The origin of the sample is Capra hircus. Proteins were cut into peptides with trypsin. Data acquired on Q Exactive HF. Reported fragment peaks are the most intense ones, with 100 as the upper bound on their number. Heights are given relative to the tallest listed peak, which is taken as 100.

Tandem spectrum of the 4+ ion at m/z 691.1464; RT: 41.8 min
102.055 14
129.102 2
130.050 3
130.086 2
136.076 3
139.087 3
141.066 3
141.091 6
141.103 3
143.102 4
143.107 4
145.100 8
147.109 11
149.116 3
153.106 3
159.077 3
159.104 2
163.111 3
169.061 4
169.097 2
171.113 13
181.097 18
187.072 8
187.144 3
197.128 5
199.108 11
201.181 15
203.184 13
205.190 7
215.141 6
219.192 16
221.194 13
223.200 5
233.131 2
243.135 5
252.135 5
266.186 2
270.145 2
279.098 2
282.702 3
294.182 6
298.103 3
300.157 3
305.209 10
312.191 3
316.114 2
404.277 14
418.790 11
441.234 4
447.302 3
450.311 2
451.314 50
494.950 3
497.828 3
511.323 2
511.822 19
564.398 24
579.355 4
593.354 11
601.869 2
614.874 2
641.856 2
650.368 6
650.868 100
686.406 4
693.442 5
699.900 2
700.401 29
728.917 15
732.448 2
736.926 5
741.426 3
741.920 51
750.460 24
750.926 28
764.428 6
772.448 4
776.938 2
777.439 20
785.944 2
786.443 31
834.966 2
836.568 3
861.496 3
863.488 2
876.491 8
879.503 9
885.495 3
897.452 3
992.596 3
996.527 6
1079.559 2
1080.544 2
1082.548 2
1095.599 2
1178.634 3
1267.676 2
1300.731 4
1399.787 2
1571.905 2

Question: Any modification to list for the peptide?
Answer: Yes, an iTRAQ 8-plex tag on the N-terminus, an iTRAQ 8-plex tag on K2 and an iTRAQ 8-plex tag on K17.

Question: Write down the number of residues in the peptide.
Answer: A total of 17 residues.

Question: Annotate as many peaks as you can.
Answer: 451.31 = y1 | 564.40 = y2 | 282.70 = y2++ | 693.44 = y3 | 750.46 = y4 | 879.50 = y5 | 992.60 = y6 | 404.28 = b1 | 836.57 = b2 | 418.79 = b2++ | 447.30 = b3++ | 511.82 = b4++ | 593.35 = b5++ | 1300.73 = b6 | 650.87 = b6++ | 1399.79 = b7 | 700.40 = b7++ | 750.93 = b8++ | 786.44 = b9++ | 834.97 = b10++ | 885.50 = b11++ | 732.45 = y4-H2O | 861.50 = y5-H2O | 641.86 = b6-H2O++ | 741.92 = b8-H2O++ | 777.44 = b9-H2O++ | 876.49 = b11-H2O++ | 159.08 = int GE-CO | 169.06 = int GE-H2O | 169.10 = int AP | 171.11 = int PT-CO | 181.10 = int PT-H2O | 187.07 = int GE | 199.11 = int PT | 252.14 = int TAP-H2O | 270.15 = int TAP | 279.10 = int YD | 294.18 = int PTL-H2O | 298.10 = int EGE-H2O | 312.19 = int PTL | 316.11 = int EGE | 441.23 = int PTLE | 102.06 = immonium E | 136.08 = immonium Y | 305.21 = intact tag

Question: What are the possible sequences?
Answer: (itraq8)-VK(itraq8)GEYDVTAPTLEGELK(itraq8)
Match confidence: 99%